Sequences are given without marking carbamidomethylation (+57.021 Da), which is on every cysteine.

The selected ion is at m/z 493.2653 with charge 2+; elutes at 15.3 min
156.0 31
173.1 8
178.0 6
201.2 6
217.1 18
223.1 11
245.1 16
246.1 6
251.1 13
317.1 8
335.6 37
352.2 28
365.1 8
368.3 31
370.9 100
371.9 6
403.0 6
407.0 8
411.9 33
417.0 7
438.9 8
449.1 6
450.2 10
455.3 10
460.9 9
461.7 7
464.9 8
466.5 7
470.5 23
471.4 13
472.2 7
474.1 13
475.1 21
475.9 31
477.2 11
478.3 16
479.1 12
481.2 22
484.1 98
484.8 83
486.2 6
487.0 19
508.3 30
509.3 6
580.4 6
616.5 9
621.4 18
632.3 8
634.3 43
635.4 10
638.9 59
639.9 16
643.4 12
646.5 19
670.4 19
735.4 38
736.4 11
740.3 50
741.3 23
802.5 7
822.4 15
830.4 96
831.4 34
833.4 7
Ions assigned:
156.0 y1
352.2 y3
508.3 y4
621.4 y5
735.4 y6
368.3 y6++
822.4 y7
411.9 y7++
251.1 b2
365.1 b3
478.3 b4
634.3 b5
830.4 b7
223.1 a2
450.2 a4
802.5 a7
484.1 prec-H2O++
509.3 y4 M+1
635.4 b5 M+1
736.4 y6 M+1
831.4 b7 M+1
Putative peptide: YSNLRPVH
Estimated confidence: 99%
PTMs: none; Molecular formula: C44H68N14O12; Precursor mass error: +2.0 ppm; Peptide ends: one end was not made by the enzyme; Residues the ladder does not order: P6-V7

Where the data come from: Sample conditions: run type: standard; material: synthetic tryptic peptide pool. Acquired on Orbitrap Fusion ETD with CID. Expect fragment mass errors of up to 0.5 m/z. The sample consists of synthetic peptides.